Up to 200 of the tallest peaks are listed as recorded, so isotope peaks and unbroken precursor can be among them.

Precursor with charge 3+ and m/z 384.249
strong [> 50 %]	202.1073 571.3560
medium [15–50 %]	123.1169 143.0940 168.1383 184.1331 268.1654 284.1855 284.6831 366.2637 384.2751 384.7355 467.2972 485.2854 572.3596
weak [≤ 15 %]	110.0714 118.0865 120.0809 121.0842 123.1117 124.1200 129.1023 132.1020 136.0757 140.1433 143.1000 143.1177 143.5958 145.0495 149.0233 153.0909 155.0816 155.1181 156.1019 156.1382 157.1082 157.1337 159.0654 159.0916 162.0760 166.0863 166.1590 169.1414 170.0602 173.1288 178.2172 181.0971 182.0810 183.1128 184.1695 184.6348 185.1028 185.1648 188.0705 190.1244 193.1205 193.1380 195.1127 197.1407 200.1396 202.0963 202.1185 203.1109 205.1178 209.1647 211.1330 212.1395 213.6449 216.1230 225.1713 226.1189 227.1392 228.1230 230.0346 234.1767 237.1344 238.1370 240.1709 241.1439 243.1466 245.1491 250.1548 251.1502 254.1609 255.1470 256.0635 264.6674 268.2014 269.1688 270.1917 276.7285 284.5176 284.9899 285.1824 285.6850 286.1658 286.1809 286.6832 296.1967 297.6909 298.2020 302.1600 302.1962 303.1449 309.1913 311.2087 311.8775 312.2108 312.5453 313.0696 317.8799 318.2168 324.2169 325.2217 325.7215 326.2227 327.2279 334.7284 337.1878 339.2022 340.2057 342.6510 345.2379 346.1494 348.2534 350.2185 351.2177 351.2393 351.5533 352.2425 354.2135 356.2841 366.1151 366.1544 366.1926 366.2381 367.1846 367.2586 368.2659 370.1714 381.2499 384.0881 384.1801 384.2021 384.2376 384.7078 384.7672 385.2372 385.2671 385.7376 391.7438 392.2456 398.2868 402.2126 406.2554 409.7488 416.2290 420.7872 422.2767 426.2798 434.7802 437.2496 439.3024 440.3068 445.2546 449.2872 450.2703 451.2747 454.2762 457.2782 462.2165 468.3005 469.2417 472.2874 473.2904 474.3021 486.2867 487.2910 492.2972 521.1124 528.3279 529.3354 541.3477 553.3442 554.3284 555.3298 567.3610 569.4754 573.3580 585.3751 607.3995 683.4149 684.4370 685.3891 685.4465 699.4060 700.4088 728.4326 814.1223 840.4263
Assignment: KAPGIIPRISV [99%]
Modifications: none
Molecular formula: C53H95N15O13
Monoisotopic mass: 1149.7234 Da
Stretches of unproven order: K1-A2, P3-G4, R8-I9
Fragment matches:
118.0865 → y1 +V
205.1178 → y2 +S
474.3021 → y4 +RI
571.3560 → y5 +P
286.1809 → y5++
684.4370 → y6 +I
200.1396 → b2 +KA
354.2135 → b4 +PG
467.2972 → b5 +I
457.2782 → y4-NH3
553.3442 → y5-H2O
554.3284 → y5-NH3
183.1128 → b2-NH3
337.1878 → b4-NH3
449.2872 → b5-H2O
450.2703 → b5-NH3
439.3024 → a5
226.1189 → APG internal
268.1654 → PGI internal
339.2022 → APGI internal
381.2499 → PGII internal
454.2762 → PRIS internal
269.1688 → PGI internal isotope
286.6832 → y5++ isotope
340.2057 → APGI internal isotope
440.3068 → a5 isotope
451.2747 → b5-NH3 isotope
468.3005 → b5 isotope
555.3298 → y5-NH3 isotope
572.3596 → y5 isotope
573.3580 → y5 2nd isotope
685.4465 → y6 isotope

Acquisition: Material from Homo sapiens was analysed. Recorded for this sample: extract: HLA-I bound peptides (immunoprecipitation). Take into account that no protease digestion was applied to these peptides. The peptide ions were fragmented by HCD; the mass spectrometer was Orbitrap Fusion Lumos.